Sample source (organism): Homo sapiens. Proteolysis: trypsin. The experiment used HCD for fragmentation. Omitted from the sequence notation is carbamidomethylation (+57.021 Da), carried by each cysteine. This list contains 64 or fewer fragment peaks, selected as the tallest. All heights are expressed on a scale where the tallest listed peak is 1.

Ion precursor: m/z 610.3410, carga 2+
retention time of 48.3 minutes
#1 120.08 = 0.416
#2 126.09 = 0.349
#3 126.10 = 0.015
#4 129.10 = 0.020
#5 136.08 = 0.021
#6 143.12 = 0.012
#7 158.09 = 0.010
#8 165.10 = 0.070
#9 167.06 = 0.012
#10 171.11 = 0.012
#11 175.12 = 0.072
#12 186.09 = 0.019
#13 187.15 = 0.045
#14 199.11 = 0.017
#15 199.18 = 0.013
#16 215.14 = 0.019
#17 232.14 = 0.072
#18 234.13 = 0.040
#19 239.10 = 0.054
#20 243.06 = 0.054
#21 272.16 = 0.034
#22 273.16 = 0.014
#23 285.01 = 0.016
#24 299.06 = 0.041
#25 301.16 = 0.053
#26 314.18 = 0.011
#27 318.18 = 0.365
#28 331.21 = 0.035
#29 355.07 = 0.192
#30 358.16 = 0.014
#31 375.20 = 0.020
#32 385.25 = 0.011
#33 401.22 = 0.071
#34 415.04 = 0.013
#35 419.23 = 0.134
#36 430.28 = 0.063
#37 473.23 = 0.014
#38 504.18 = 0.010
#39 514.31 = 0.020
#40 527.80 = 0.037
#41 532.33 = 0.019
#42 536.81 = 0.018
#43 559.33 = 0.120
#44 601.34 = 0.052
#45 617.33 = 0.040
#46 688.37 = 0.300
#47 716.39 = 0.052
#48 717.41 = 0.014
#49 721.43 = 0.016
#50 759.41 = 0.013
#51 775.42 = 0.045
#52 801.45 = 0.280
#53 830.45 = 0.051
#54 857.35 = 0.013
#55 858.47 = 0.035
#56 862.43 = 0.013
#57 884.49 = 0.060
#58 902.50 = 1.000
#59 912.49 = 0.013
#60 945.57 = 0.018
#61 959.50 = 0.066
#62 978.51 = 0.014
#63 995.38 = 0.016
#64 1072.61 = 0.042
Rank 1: (ac)-FKTIEEVVGR [medium]; alternatively FK(ac)TIEEVVGR [very low]
Taxon: Homo sapiens
Explained peaks, taking the likeliest candidate:
120.08,imm(F)
158.09,y1-NH3
175.12,y1
187.15,int. TI-CO
215.14,int. TI
232.14,y2
301.16,b2-NH3
314.18,y3-NH3
318.18,b2
331.21,y3
358.16,int. EEV
419.23,b3
430.28,y4
473.23,int. TIEE
514.31,b4-H2O
559.33,y5
601.34,p-H2O++
688.37,y6
801.45,y7
884.49,y8-H2O
902.50,y8